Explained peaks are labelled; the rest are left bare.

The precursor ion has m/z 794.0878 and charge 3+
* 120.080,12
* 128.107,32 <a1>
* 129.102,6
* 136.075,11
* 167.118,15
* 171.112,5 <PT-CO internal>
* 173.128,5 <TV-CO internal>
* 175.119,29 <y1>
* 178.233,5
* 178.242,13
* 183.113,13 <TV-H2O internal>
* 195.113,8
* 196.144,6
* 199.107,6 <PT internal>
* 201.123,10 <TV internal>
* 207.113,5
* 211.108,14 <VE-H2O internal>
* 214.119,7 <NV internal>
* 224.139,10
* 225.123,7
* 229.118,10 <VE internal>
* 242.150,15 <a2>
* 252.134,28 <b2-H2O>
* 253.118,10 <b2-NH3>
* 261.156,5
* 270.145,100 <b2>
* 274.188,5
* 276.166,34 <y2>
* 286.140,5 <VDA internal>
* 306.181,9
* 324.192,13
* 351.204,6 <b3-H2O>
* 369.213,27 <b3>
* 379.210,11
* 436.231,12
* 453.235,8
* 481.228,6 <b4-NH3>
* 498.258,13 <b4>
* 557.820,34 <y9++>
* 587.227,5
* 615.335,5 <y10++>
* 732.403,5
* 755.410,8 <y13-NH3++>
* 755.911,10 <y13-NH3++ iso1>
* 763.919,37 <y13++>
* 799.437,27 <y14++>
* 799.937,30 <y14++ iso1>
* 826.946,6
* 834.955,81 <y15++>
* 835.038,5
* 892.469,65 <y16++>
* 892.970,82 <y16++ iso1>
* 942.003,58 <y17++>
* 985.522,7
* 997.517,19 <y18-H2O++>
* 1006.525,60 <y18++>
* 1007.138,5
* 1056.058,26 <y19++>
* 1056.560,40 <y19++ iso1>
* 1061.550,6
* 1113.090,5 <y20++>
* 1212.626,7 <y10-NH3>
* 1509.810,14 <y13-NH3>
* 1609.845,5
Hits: {"[Acetyl]-LNVEVDAAPTVDLNRVLNETR": "40%"}
Measured neutral mass: 2379.242 Da

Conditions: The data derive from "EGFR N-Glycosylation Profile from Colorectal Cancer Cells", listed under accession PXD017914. The sample material stems from Homo sapiens. Recorded for this sample: material: EGFR immunoprecipitate from colorectal cancer cells (in-gel digest); extract: EGFR immunoprecipitation, ~170 kDa gel band. Proteolysis: trypsin. Mass spectrometer Orbitrap Fusion, fragmentation HCD.